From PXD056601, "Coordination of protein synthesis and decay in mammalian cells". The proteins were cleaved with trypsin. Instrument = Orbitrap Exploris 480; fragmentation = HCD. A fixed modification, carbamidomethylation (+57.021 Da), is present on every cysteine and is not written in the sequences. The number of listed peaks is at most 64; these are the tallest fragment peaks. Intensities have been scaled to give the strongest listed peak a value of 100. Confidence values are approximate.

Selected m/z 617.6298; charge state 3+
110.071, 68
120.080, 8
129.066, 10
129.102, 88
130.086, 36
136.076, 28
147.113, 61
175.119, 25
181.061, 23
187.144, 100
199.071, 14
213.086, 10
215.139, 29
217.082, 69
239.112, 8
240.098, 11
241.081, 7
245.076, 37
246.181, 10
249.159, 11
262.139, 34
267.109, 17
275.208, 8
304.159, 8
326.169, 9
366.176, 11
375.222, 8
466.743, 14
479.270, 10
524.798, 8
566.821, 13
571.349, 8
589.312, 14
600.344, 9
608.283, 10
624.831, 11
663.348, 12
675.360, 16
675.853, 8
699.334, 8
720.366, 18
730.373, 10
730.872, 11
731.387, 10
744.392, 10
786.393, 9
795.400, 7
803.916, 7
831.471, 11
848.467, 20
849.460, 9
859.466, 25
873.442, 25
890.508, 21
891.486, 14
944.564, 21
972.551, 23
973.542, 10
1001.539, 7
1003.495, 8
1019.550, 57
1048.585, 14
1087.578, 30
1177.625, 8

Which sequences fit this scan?
DEEQTAESIKNQMTVK
Certainty: 0.99

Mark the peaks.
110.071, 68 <unassigned>
120.080, 8 <unassigned>
129.066, 10 <unassigned>
129.102, 88 <y1-H2O>
130.086, 36 <y1-NH3>
136.076, 28 <unassigned>
147.113, 61 <y1>
175.119, 25 <unassigned>
181.061, 23 <unassigned>
187.144, 100 <unassigned>
199.071, 14 <unassigned>
213.086, 10 <unassigned>
215.139, 29 <unassigned>
217.082, 69 <a2>
239.112, 8 <unassigned>
240.098, 11 <unassigned>
241.081, 7 <unassigned>
245.076, 37 <b2>
246.181, 10 <y2>
249.159, 11 <unassigned>
262.139, 34 <unassigned>
267.109, 17 <unassigned>
275.208, 8 <unassigned>
304.159, 8 <unassigned>
326.169, 9 <unassigned>
366.176, 11 <unassigned>
375.222, 8 <unassigned>
466.743, 14 <unassigned>
479.270, 10 <unassigned>
524.798, 8 <y9²⁺>
566.821, 13 <unassigned>
571.349, 8 <unassigned>
589.312, 14 <y10²⁺>
600.344, 9 <unassigned>
608.283, 10 <unassigned>
624.831, 11 <y11²⁺>
663.348, 12 <unassigned>
675.360, 16 <y12²⁺>
675.853, 8 <unassigned>
699.334, 8 <unassigned>
720.366, 18 <y6>
730.373, 10 <y13-H2O²⁺>
730.872, 11 <y13-NH3²⁺>
731.387, 10 <unassigned>
744.392, 10 <unassigned>
786.393, 9 <unassigned>
795.400, 7 <y14-NH3²⁺>
803.916, 7 <y14²⁺>
831.471, 11 <unassigned>
848.467, 20 <y7>
849.460, 9 <unassigned>
859.466, 25 <unassigned>
873.442, 25 <unassigned>
890.508, 21 <unassigned>
891.486, 14 <unassigned>
944.564, 21 <unassigned>
972.551, 23 <unassigned>
973.542, 10 <unassigned>
1001.539, 7 <unassigned>
1003.495, 8 <unassigned>
1019.550, 57 <unassigned>
1048.585, 14 <y9>
1087.578, 30 <unassigned>
1177.625, 8 <y10>

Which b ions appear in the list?
b2.

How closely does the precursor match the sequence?
The error is -2.8 ppm relative to the theoretical m/z of 617.6315.

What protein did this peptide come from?
DNA replication licensing factor MCM6 (Mcm6, P97311), residues 317 to 332.